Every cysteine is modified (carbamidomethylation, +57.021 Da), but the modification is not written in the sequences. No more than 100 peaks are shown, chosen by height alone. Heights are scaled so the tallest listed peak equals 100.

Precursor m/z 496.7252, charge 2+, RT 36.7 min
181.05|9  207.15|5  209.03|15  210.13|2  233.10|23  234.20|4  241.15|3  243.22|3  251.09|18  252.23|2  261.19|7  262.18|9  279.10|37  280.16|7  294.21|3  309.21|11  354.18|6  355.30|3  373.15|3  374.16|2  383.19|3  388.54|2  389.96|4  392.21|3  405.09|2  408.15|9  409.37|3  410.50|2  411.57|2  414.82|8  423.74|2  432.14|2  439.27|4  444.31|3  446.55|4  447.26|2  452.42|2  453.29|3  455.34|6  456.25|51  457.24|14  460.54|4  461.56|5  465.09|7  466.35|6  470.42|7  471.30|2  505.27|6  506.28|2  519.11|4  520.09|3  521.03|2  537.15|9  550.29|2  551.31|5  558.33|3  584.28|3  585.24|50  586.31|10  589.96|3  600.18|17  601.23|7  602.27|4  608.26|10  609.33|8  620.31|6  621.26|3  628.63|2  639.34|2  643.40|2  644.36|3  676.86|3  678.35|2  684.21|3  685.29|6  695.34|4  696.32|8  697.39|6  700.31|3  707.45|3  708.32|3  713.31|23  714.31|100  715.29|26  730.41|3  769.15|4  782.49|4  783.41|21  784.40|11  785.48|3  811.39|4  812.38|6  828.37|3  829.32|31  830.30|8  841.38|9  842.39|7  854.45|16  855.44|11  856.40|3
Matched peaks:
- 181.05: y1
- 251.09: a2
- 279.10: b2
- 309.21: y2
- 408.15: b3
- 456.25: y3
- 457.24: y3 M+1
- 519.11: b4-H2O
- 537.15: b4
- 585.24: y4
- 586.31: y4 M+1
- 684.21: b5
- 696.32: y5-H2O
- 714.31: y5
- 715.29: y5 M+1
- 829.32: y6
- 830.30: y6 M+1
Best candidate: YDEEFQR[Label:13C(6)]
Certainty: 99%
Calculated mass: 991.4343 Da
Error: +1.6 ppm
Bonds covered: 6 of 6
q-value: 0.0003
Protein: Exportin-2 (CSE1L, P55060)
Protein's organism: Homo sapiens
Neutral mass: 991.436 Da
Order not fixed by the main ion series: none

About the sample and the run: In terms of species, the sample is from Homo sapiens. Sample conditions: strain: RPE-1; material: cell lysate; extract: GFP nanotrap immunoprecipitation; silac channels: GFP (light), GFP-SNX3 (medium), GFP-SNX12 (heavy). Proteins were subjected to digestion with trypsin. Spectra from LTQ Orbitrap Velos, fragmentation method CID. The fragment scans are low resolution (about ±0.5 m/z).